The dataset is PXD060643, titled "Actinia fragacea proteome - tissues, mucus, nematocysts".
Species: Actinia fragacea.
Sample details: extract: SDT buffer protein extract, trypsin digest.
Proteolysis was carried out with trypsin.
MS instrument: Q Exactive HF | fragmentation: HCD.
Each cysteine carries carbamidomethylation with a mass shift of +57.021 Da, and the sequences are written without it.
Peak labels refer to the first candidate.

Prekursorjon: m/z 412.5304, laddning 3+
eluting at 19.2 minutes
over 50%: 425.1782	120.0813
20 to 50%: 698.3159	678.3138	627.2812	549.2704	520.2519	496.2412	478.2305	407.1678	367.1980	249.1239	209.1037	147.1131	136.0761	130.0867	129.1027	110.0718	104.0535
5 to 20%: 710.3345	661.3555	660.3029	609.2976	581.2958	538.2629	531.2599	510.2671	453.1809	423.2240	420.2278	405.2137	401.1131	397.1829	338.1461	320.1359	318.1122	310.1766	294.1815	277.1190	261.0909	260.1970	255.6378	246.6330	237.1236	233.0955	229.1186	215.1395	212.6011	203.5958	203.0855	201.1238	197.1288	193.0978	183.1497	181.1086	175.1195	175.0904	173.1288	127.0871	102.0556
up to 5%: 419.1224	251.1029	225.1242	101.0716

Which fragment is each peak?
147.11 y1 +K
310.18 y2 +Y
367.20 y3 +G
496.24 y4 +E
627.28 y5 +M
698.32 y6 +A
209.10 b2 +HA
338.15 b3 +E
425.18 b4 +S
538.26 b5 +I
609.30 b6 +A
129.10 y1-H2O
130.09 y1-NH3
478.23 y4-H2O
320.14 b3-H2O
407.17 b4-H2O
520.25 b5-H2O
181.11 a2
397.18 a4
510.27 a5
173.13 internal SI-CO
175.09 internal AM-CO
201.12 internal SI
203.09 internal AM
233.10 internal ME-CO
261.09 internal ME
318.11 internal MEG
102.06 immonium E
104.05 immonium M
110.07 immonium H
136.08 immonium Y

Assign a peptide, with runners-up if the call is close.
HAESIAMEGYK
ID confidence: 99%

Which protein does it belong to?
Cysteine and glycine-rich protein 1-like (LOC116306377, A0A6P8IYN5, Actinia tenebrosa), residues 25 to 35.